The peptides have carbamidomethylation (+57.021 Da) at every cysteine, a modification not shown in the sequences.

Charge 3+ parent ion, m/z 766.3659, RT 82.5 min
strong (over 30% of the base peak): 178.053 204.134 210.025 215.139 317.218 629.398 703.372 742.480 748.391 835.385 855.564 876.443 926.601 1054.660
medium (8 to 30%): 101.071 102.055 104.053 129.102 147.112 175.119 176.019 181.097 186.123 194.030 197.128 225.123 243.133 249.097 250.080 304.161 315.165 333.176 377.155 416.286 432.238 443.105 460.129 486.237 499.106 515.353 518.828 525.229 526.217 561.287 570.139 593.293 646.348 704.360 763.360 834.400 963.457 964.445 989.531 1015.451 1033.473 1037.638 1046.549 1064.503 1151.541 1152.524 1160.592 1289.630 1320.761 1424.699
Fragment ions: 101.071 is imm Q; 102.055 is imm E; 104.053 is imm M; 175.119 is y1; 304.161 is y2; 315.165 is y5-NH3++; 486.237 is b5; 646.348 is y5; 703.372 is y6; 963.457 is y8; 1015.451 is b10-H2O; 1033.473 is b10; 1064.503 is y9; 1151.541 is y10
Match: MPSAVGYQ[Deamidated]PTLSTEMGTLQER
How sure: tentative, 40%
Observed mass: 2296.076 Da

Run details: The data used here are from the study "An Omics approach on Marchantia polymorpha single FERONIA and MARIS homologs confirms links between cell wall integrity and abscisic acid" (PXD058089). Source organism: Marchantia polymorpha. The sample: run type: fraction series; material: thallus with rhizoids; pooled conditions: Tak-1, Tak-2, Mpfer-1, Mpmri-1; extract: strong cation exchange fractionation; fraction: SCX fraction 6. The proteins underwent trypsin digestion. The spectra come from Q Exactive Plus, and fragmentation was by HCD.